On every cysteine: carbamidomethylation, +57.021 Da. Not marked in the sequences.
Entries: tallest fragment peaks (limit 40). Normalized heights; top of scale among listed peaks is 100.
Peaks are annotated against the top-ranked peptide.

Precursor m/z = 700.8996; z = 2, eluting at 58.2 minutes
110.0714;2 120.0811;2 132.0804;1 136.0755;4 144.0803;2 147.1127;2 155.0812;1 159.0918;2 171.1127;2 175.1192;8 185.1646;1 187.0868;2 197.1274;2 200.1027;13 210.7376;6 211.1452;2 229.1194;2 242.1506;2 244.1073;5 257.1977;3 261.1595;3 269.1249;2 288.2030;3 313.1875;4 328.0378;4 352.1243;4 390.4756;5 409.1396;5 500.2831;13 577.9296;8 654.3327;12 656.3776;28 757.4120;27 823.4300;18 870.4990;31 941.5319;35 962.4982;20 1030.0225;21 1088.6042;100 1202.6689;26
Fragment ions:
y1 +R: 175.1192
y4 +PVE: 500.2831
y6 +GV: 656.3776
y7 +T: 757.4120
y8 +L: 870.4990
y9 +A: 941.5319
y10 +F: 1088.6042
b2 +AQ: 200.1027
b3 +I: 313.1875
int VP: 197.1274
int VE: 229.1194
int QI: 242.1506
int IF: 261.1595
F immonium: 120.0811
Putative peptide: AQIFALTGVPVER [99%]
Mods: none
Elemental formula: C64H105N17O18
Precursor error: +1.6 ppm
Matched intensity: 62%
Bonds covered: 8 of 12
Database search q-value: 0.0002
Source protein: Ubiquitin carboxyl-terminal hydrolase (CHLRE_17g726050v5, A0A2K3CQM1)
Neutral mass: 1399.785 Da

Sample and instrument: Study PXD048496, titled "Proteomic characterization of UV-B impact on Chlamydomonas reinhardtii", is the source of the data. Sample from Chlamydomonas reinhardtii. Conditions of this sample: material: cells, membrane-enriched pellet; treatment: UV-B; time: 16 h; medium: High Salt Medium. Digestion: trypsin. The experiment used Q Exactive HF as its mass spectrometer.